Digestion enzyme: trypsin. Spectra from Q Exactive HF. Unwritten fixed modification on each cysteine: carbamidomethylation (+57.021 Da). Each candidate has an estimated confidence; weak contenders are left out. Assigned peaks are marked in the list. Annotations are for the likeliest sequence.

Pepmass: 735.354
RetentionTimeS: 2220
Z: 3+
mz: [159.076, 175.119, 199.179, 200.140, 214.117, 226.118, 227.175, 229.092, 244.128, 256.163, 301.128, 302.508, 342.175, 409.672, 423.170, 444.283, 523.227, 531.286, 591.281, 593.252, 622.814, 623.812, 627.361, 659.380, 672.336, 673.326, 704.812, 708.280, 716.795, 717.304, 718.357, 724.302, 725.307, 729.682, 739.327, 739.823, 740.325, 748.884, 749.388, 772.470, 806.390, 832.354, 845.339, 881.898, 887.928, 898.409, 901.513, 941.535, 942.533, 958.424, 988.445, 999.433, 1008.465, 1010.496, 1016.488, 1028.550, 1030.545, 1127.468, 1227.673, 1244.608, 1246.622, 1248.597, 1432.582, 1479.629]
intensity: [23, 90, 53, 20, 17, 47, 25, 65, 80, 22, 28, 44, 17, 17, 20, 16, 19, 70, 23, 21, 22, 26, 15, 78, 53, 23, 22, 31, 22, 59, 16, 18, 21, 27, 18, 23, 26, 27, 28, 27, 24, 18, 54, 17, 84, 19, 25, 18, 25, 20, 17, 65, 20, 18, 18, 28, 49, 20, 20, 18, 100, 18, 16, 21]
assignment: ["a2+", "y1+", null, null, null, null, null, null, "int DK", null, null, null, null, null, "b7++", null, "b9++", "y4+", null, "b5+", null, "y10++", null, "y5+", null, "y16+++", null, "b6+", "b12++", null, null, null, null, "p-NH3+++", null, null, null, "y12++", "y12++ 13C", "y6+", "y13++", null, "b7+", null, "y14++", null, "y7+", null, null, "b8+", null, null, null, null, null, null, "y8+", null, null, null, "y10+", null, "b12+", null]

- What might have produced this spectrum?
  GEDKYDHISEEEIKQVER (0.99)